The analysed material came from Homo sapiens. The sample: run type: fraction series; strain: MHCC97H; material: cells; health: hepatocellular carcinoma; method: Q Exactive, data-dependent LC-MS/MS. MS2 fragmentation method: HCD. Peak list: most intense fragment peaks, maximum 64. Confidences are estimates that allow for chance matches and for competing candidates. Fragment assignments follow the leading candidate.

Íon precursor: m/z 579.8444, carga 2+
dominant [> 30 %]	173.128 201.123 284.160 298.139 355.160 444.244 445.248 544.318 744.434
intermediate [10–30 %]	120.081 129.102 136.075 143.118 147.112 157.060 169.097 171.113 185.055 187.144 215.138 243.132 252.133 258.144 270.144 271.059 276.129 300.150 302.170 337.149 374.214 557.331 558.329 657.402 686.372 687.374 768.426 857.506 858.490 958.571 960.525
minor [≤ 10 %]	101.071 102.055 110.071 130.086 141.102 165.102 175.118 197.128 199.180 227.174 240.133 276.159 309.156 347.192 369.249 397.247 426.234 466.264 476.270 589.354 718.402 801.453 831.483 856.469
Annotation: y1 +R at 175.118, y4 +AAG at 374.214, y5 +A at 445.248, y6 +V at 544.318, y7 +I at 657.402, y8 +S at 744.434, y10 +TI at 958.571, b2 +SL at 201.123, b3 +T at 302.170, b3-H2O at 284.160, b4-H2O at 397.247, a2 at 173.128, internal VA-CO at 143.118, internal VA at 171.113, internal LT-CO at 187.144, internal LT-H2O at 197.128, internal LT at 215.138
Top candidate: SLTISIVAAAGR, probability 0.99
Modified residues: none; Elemental formula: C50H91N15O16; Share of listed intensity explained: 45%; Source protein: Harmonin (USH1C, Q9Y6N9); Taxon: Homo sapiens; Measured neutral mass: 1157.674 Da; Order taken from the database: S1-L2, A9-G11